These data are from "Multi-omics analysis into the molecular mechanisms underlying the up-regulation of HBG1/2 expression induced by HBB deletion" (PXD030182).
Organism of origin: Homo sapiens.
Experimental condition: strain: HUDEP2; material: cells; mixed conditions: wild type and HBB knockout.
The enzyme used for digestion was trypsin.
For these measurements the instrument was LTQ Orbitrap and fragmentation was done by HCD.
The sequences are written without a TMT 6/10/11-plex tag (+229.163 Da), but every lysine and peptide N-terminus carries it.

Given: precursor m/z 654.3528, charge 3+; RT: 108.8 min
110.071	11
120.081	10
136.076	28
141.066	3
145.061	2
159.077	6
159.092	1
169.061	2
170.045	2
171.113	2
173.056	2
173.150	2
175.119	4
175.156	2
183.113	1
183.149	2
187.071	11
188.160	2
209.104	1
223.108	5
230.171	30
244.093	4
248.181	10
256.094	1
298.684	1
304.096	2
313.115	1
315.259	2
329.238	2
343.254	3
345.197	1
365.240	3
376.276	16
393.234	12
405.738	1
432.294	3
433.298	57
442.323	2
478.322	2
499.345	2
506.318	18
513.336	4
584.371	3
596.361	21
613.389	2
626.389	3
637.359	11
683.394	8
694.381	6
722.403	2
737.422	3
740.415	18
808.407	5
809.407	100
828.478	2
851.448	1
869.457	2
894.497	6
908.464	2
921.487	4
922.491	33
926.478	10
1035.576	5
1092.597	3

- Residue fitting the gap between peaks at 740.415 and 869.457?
  That is a gap of 129.042, so it matches glutamate (E) (residue mass 129.043).

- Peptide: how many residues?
  Its length is 14 residues.

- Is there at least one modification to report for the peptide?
  Nope.

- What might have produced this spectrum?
  YLMGDLLGEGSYGK
Certainty: 99%

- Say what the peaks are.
  809.407: b5, 433.298: y2, 922.491: b6, 230.171: cleaved tag, 136.076: immonium Y, 596.361: y3, 740.415: y5, 506.318: b2, 376.276: y1, 393.234: b1, 187.071: int. GE, 637.359: b3, 926.478: y7, 683.394: y4, 694.381: b4, 894.497: a6, 159.077: int. GE-28, 1035.576: b7, 244.093: int. GEG, 365.240: a1, 1092.597: b8, 908.464: y7-18, 169.061: int. GE-18, 722.403: y5-18, 869.457: y6, 171.113: int. LG, 145.061: int. GS, 304.096: int. MGD, 478.322: a2, 173.056: int. GD, 298.684: y3^2, 851.448: y6-18

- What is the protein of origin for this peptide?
  Serine/threonine-protein kinase STK11 (STK11, Q15831), residues 49 to 62.

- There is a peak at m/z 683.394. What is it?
  The m/z 683.394 peak is y4, meaning the last 4 residues (SYGK), charge 1+.